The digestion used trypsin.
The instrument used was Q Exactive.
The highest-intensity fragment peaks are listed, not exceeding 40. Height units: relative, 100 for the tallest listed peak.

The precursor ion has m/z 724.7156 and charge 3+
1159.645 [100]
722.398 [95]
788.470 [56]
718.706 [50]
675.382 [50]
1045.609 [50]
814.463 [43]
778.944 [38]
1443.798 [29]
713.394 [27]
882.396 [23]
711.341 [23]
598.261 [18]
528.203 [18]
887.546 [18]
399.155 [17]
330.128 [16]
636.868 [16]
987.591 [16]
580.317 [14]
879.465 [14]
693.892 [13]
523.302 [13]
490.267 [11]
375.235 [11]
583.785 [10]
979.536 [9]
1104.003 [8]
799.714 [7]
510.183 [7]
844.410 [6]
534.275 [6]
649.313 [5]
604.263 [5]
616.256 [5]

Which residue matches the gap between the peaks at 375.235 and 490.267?
It works out to 115.032, which fits asparagine (N) with deamidation (residue mass 115.027).

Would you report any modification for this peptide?
Yes, specifically deamidation on N18.

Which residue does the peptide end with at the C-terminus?
Arginine [R].

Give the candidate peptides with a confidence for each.
QSAEEAIGNLNGTVIGKN[+0.9840]TVR
Chance of being right: 98%
Other possibilities: none close

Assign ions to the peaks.
AEE internal = 330.128, y3 = 375.235, b4-NH3 = 399.155, y4 = 490.267, y10^2+ = 523.302, b5-NH3 = 528.203, y11^2+ = 580.317, b6 = 616.256, y12^2+ = 636.868, y6 = 675.382, y13^2+ = 693.892, b7-H2O = 711.341, y14-H2O^2+ = 713.394, parent-H2O^3+ = 718.706, y14^2+ = 722.398, y15^2+ = 778.944, y7 = 788.470, y16^2+ = 814.463, b9-H2O = 882.396, y8 = 887.546, y10 = 1045.609, y11 = 1159.645, y14 = 1443.798

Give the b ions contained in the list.
b6.

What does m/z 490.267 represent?
The annotation at m/z 490.267 is y4, which stands for the last 4 residues (NTVR), charge 1+.

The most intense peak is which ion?
The peak at m/z 1159.645 comes from y11, that is, the last 11 residues (NGTVIGKNTVR), charge 1+.

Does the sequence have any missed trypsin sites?
The number of missed sites is 1: after K17.